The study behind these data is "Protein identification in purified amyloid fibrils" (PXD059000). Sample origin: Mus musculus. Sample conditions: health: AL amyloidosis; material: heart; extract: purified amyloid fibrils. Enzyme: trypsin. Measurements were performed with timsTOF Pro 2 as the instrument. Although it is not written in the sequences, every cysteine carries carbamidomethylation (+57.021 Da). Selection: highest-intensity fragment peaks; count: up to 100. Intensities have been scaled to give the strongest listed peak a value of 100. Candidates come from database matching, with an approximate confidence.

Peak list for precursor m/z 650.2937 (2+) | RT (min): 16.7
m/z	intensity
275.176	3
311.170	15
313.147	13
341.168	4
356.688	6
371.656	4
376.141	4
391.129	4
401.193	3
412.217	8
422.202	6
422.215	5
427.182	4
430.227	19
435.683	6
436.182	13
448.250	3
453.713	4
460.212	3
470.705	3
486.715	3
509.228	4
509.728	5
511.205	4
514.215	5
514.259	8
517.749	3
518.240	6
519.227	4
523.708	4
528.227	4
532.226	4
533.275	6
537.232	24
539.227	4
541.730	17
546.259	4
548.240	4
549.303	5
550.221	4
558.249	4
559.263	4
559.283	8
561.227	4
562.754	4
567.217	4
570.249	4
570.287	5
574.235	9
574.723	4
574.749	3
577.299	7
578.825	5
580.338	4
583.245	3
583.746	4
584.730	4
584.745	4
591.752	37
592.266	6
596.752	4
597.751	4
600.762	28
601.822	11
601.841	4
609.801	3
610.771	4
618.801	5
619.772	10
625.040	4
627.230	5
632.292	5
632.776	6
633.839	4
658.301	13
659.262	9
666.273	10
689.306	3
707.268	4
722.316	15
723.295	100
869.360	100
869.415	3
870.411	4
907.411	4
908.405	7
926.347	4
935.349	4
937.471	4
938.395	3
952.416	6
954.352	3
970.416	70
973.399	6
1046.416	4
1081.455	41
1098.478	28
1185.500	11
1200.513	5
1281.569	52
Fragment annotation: y6 at 723.295, y9-H2O at 1081.455, y10-H2O^2 at 591.752, y10^2 at 600.762, y4 at 537.232, b4 at 430.227, y9-NH3^2 at 541.730, b3-H2O at 311.170, y5 at 666.273, b5-H2O at 559.283, b4-H2O at 412.217, b5 at 577.299, y7^2 at 435.683, y3 at 422.202, a5 at 549.303, y10 at 1200.513, y8-CH4SO at 907.411, int. N(+0.98)M(+15.99)Q at 391.129
Top hit: VTQTFGEN(+0.98)M(+15.99)QK 0.95
Molecular formula: C54H86N14O21S | Precursor mass error: -6.5 ppm | Cleavages seen: 6 of 10 | Taxon: Mus musculus